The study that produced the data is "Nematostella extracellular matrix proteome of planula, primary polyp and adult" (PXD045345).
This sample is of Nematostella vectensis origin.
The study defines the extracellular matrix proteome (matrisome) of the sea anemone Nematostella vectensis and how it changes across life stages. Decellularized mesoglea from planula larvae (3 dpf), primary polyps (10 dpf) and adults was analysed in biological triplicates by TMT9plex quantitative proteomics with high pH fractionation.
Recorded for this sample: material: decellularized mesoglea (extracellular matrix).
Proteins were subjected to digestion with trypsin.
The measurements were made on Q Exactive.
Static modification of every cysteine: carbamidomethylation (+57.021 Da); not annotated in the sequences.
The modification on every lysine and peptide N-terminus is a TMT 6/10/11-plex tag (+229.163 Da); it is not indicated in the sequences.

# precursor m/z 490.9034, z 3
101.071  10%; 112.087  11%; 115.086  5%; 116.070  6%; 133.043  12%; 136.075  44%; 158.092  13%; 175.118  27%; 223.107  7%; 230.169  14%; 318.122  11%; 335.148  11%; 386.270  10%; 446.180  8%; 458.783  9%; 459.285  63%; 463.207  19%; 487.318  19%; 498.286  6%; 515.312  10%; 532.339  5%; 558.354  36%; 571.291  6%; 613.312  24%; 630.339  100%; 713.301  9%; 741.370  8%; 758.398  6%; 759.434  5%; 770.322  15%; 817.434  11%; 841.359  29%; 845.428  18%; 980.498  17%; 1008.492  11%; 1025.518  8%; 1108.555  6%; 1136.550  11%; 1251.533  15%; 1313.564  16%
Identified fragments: y1 +R at 175.118, y2 +C at 335.148, y3 +Q at 463.207, y5 +SY at 713.301, y6 +G at 770.322, y7 +A at 841.359, b1 +R at 386.270, b2 +E at 515.312, b3 +D at 630.339, b5 +AG at 758.398, b6 +S at 845.428, b7 +Y at 1008.492, b8 +Q at 1136.550, y1-NH3 at 158.092, y2-NH3 at 318.122, y3-NH3 at 446.180, b2-NH3 at 498.286, b3-NH3 at 613.312, b5-NH3 at 741.370, a2 at 487.318, a6 at 817.434, a7 at 980.498, a8 at 1108.555, immonium Q at 101.071, immonium R-NH3 at 112.087, immonium C(cam) at 133.043, immonium Y at 136.075, cleaved tag at 230.169
Top candidate: REDAGSYQCR (very high, 99%)
Elemental formula: C56[13C]4H96N19[15N]O21S
Matched intensity: 73%
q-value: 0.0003
Source protein: Ig-like domain-containing protein (NEMVEDRAFT_v1g12396, A7SSL1)
Location: 62-71
Observed mass: 1469.688 Da
Residues whose order the peaks leave open: none